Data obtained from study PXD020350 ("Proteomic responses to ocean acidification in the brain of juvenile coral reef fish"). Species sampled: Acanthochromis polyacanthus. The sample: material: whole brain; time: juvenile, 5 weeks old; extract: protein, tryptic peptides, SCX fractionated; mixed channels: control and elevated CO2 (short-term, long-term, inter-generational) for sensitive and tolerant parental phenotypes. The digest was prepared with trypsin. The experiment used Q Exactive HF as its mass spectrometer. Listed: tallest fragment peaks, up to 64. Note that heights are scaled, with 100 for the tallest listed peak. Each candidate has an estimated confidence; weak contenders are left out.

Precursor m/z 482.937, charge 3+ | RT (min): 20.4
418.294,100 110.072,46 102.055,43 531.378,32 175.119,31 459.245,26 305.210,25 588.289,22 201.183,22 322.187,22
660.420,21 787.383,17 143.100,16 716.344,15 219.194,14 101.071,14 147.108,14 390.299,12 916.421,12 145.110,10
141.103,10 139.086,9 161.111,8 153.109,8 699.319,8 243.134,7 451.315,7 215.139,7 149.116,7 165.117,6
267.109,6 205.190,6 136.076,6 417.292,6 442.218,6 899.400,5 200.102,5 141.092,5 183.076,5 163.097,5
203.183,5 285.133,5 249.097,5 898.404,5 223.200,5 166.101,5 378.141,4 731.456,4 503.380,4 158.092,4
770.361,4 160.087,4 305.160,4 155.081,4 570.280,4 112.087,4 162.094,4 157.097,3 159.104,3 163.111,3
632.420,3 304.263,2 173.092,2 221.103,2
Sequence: (+304.21)-LLEAQEHFR, firm, 99%
Mods: an iTRAQ 8-plex tag on the N-terminus; Chemical formula: C58[13C]7H103N18[15N]O18; Calculated monoisotopic mass: 1445.7934 Da; Explained intensity: 71%; Bonds covered: 8 of 8; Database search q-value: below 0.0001; Observed mass: 1445.789 Da
Labelled peaks:
immonium Q 101.071
immonium E 102.055
immonium H 110.072
immonium R-NH3 112.087
y1-NH3 158.092
y1 175.119
internal AQ 200.102
internal LE-CO 215.139
internal LE 243.134
internal EH-H2O 249.097
internal EH 267.109
internal HF 285.133
y2-NH3 305.160
whole tag 305.210
y2 322.187
a1 390.299
b1 418.294
y3-NH3 442.218
y3 459.245
a2 503.380
b2 531.378
y4-H2O 570.280
y4 588.289
a3 632.420
b3 660.420
y5-NH3 699.319
y5 716.344
b4 731.456
y6-NH3 770.361
y6 787.383
y7-H2O 898.404
y7-NH3 899.400
y7 916.421